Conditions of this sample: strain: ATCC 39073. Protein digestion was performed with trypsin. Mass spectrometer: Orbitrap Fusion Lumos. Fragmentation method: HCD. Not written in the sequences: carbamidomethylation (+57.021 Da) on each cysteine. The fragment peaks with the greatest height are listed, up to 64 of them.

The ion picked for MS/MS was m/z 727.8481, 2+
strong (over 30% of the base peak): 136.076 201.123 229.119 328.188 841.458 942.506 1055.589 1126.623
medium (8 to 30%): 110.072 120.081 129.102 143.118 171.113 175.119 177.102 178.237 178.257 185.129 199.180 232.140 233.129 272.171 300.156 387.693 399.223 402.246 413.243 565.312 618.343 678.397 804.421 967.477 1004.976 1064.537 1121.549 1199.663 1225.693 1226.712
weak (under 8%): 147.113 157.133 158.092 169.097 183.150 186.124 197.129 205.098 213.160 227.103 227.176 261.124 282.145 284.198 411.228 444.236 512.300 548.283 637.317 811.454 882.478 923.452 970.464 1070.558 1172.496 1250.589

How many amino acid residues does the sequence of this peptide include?
The peptide is 12 residues long.

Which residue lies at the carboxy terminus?
Arginine, R.

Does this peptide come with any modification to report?
No.

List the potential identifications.
GFEGPYWQMLAR (99%)

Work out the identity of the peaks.
136.076 is Y immonium, 175.119 is y1, 804.421 is y6, 1121.549 is y9, 177.102 is a2, 120.081 is F immonium, 1064.537 is y8, 967.477 is y7, 618.343 is y5, 158.092 is y1-NH3, 1250.589 is y10, 205.098 is b2

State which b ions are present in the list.
b2.

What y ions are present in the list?
y1, y5, y6, y7, y8, y9 and y10.

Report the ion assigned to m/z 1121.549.
That peak, m/z 1121.549, is y9: the last 9 residues (GPYWQMLAR), charge 1+.